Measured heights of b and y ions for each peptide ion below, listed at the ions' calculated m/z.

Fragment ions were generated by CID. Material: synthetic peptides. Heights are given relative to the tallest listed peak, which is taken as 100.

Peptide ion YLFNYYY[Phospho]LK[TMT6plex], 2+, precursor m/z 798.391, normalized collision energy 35
277.155[5] <b2>
376.276[43] <y1>
424.223[5] <b3>
448.230[3] <y4^2>
489.360[40] <y2>
529.762[8] <y5^2>
538.266[13] <b4>
586.783[7] <y6^2>
660.317[50] <y7^2>
701.329[23] <b5>
716.859[15] <y8^2>
732.389[62] <y3>
864.393[10] <b6>
895.453[100] <y4>
1058.516[38] <y5>
1107.422[15] <b7>
1172.559[21] <y6>
1220.506[21] <b8>
1319.627[5] <y7>

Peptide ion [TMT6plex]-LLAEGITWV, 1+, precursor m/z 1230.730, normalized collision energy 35
343.254[2] <b1>
456.338[17] <b2>
527.375[19] <b3>
656.418[42] <b4>
713.440[67] <b5>
826.524[100] <b6>
888.483[1] <y8>
927.571[92] <b7>
1113.651[34] <b8>

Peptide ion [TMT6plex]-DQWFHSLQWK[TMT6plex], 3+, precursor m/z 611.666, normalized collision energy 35
345.197[13] <b1>
376.276[43] <y1>
472.235[100] <b5^2>
473.256[17] <b2>
514.298[17] <y6^2>
515.751[61] <b6^2>
562.355[85] <y2>
572.293[28] <b7^2>
587.832[2] <y7^2>
636.322[50] <b8^2>
659.335[13] <b3>
690.414[65] <y3>
729.362[20] <b9^2>
744.901[2] <y9^2>
803.498[30] <y4>
806.403[48] <b4>
890.530[37] <y5>
943.462[11] <b5>
1027.589[2] <y6>

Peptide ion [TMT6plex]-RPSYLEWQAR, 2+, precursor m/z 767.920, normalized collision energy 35
345.172[5] <y5^2>
386.271[27] <b1>
488.277[7] <b6^2>
560.294[60] <y4>
581.316[4] <b7^2>
645.346[29] <b8^2>
680.864[19] <b9^2>
689.337[17] <y5>
733.419[5] <b4>
802.421[4] <y6>
846.503[8] <b5>
965.484[4] <y7>
975.546[53] <b6>
1052.516[3] <y8>
1149.569[100] <y9>
1161.625[5] <b7>
1289.684[5] <b8>
1360.721[13] <b9>

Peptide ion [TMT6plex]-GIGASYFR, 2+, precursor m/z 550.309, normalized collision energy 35
175.119[22] <y1>
286.645[1] <y4^2>
287.192[25] <b1>
322.187[5] <y2>
400.276[22] <b2>
457.297[11] <b3>
485.251[6] <y3>
528.334[32] <b4>
572.283[7] <y4>
615.366[64] <b5>
643.320[6] <y5>
700.341[50] <y6>
778.430[100] <b6>
813.425[13] <y7>
925.498[49] <b7>

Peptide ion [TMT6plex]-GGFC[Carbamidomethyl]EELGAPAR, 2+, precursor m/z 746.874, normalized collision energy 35
287.192[8] <b1>
343.209[15] <y3>
344.213[10] <b2>
414.246[6] <y4>
471.267[17] <y5>
491.282[17] <b3>
575.271[1] <y10^2>
584.352[93] <y6>
651.312[22] <b4>
713.394[49] <y7>
780.355[50] <b5>
842.437[13] <y8>
909.397[100] <b6>
1002.467[23] <y9>
1022.481[29] <b7>
1079.503[46] <b8>
1149.536[12] <y10>
1150.540[91] <b9>
1206.557[15] <y11>
1247.593[3] <b10>
1318.630[20] <b11>

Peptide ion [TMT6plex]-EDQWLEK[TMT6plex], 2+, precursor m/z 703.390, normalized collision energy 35
359.213[13] <b1>
376.276[51] <y1>
402.744[6] <y4^2>
466.774[1] <y5^2>
474.240[100] <b2>
505.318[28] <y2>
602.298[33] <b3>
618.402[38] <y3>
788.378[27] <b4>
804.482[30] <y4>
901.462[28] <b5>
932.540[54] <y5>
1030.504[50] <b6>
1047.567[21] <y6>

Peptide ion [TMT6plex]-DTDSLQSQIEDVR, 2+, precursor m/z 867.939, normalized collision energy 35
274.187[37] <y2>
345.197[8] <b1>
389.214[3] <y3>
446.245[4] <b2>
518.257[3] <y4>
561.272[62] <b3>
631.341[3] <y5>
648.304[9] <b4>
759.400[3] <y6>
761.388[11] <b5>
846.432[15] <y7>
889.446[17] <b6>
974.490[7] <y8>
976.478[6] <b7>
1087.574[7] <y9>
1104.537[12] <b8>
1174.606[72] <y10>
1217.621[11] <b9>
1289.633[6] <y11>
1346.664[14] <b10>
1390.681[12] <y12>
1461.691[100] <b11>
1560.759[9] <b12>

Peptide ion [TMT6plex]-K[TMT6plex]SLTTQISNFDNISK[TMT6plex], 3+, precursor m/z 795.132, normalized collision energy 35
337.734[3] <b2^2>
376.276[18] <y1>
394.276[4] <b3^2>
444.800[7] <b4^2>
463.308[100] <y2>
495.323[9] <b5^2>
559.353[70] <b6^2>
576.392[25] <y3>
577.306[6] <y8^2>
587.428[6] <b1>
615.895[85] <b7^2>
633.848[2] <y9^2>
659.411[57] <b8^2>
674.460[4] <b2>
690.435[53] <y4>
716.432[49] <b9^2>
748.401[1] <y11^2>
787.544[4] <b3>
789.966[1] <b10^2>
805.462[34] <y5>
847.480[54] <b11^2>
888.592[6] <b4>
898.983[1] <y14^2>
904.501[42] <b12^2>
952.530[42] <y6>
961.043[59] <b13^2>
989.640[6] <b5>
1004.559[21] <b14^2>
1066.573[24] <y7>
1117.698[12] <b6>
1153.605[37] <y8>
1230.782[13] <b7>
1266.689[7] <y9>
1317.814[4] <b8>
1394.748[1] <y10>
1431.857[4] <b9>
1578.926[1] <b10>
1693.953[1] <b11>

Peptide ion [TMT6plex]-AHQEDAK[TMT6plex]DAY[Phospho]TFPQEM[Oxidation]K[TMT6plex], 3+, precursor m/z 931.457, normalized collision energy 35
301.207[3] <b1>
376.276[5] <y1>
438.266[2] <b2>
439.236[2] <y5^2>
441.219[1] <b6^2>
523.311[3] <y2>
566.325[2] <b3>
619.848[11] <b7^2>
652.354[3] <y3>
677.362[54] <b8^2>
684.809[1] <y8^2>
695.367[4] <b4>
712.880[10] <b9^2>
720.328[1] <y9^2>
777.841[2] <y10^2>
780.412[6] <y4>
810.394[24] <b5>
834.395[10] <b10^2>
877.465[100] <y5>
881.431[5] <b6>
884.919[8] <b11^2>
956.470[2] <y11^2>
958.453[20] <b12^2>
991.989[27] <y12^2>
1006.980[2] <b13^2>
1024.533[5] <y6>
1049.502[4] <y13^2>
1071.009[5] <b14^2>
1125.581[4] <y7>
1135.530[7] <b15^2>
1178.053[2] <y15^2>
1209.048[2] <b16^2>
1238.689[5] <b7>
1246.582[4] <y16^2>
1353.716[1] <b8>
1368.611[3] <y8>
1439.648[10] <y9>
1554.675[2] <y10>

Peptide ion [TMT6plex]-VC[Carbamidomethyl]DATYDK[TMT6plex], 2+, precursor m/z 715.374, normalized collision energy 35
329.239[15] <b1>
376.276[81] <y1>
378.210[1] <y4^2>
489.269[7] <b2>
491.303[10] <y2>
604.296[100] <b3>
654.366[12] <y3>
675.333[12] <b4>
755.414[11] <y4>
776.381[9] <b5>
826.451[78] <y5>
939.444[6] <b6>
941.478[10] <y6>
1054.471[65] <b7>
1101.508[20] <y7>

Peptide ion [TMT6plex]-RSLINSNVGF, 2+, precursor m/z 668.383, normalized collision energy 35
223.108[1] <y2>
322.176[1] <y3>
386.271[2] <b1>
407.261[4] <b5^2>
450.777[5] <b6^2>
473.303[1] <b2>
507.798[100] <b7^2>
557.333[55] <b8^2>
585.843[39] <b9^2>
586.387[30] <b3>
637.294[2] <y6>
699.471[7] <b4>
813.514[4] <b5>
900.546[2] <b6>
1014.589[16] <b7>
1113.658[3] <b8>
1170.679[2] <b9>

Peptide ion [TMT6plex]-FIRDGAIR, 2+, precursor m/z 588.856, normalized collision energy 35
175.119[7] <y1>
288.203[1] <y2>
359.240[2] <y3>
377.239[5] <b1>
381.229[5] <b4^2>
400.741[1] <y7^2>
416.262[100] <y4>
445.258[2] <b6^2>
490.323[4] <b2>
501.800[15] <b7^2>
531.289[16] <y5>
646.424[12] <b3>
687.390[1] <y6>
761.451[83] <b4>
800.474[2] <y7>
818.472[2] <b5>
889.509[3] <b6>
1002.593[25] <b7>